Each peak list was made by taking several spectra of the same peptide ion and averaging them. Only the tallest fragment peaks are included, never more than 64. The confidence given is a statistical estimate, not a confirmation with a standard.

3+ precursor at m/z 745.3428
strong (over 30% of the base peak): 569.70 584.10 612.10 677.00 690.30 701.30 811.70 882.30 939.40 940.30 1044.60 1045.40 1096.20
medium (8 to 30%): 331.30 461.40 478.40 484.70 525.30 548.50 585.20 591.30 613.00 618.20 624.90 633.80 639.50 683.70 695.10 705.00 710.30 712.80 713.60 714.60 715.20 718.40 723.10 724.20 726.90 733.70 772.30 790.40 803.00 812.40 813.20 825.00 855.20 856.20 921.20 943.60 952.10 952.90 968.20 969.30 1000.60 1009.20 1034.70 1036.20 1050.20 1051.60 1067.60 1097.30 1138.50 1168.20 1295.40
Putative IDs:
- M(+15.99)DSYVDQLQAQGGSM(+15.99)IM(+15.99)LAK (confidence 99%)
Mods: oxidation on M1, oxidation on M15 and oxidation on M17
Elemental formula: C92H152N24O34S3
Monoisotopic mass: 2233.0065 Da
Intensity explained: 54%
Taxon: Escherichia coli
Stretches of unproven order: M1-V5, D6-Q7, G13-M15, I16-M17
Annotation:
331.30 → y3
569.70 → y11^2+
584.10 → b10^2+
591.30 → y5
612.10 → b5
613.00 → b5 isotope
633.80 → y12^2+
677.00 → b12^2+
690.30 → y13^2+
811.70 → y15^2+
855.20 → b7
856.20 → b7 isotope
882.30 → y8
939.40 → y9
940.30 → y9 isotope
968.20 → b8
969.30 → b8 isotope
1009.20 → b18^2+
1044.60 → b19^2+
1096.20 → b9
1097.30 → b9 isotope
1138.50 → y11
1295.40 → b11

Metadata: Sample: Escherichia coli. Fragmentation | CID. MS2 resolution: low (0.5 m/z tolerance).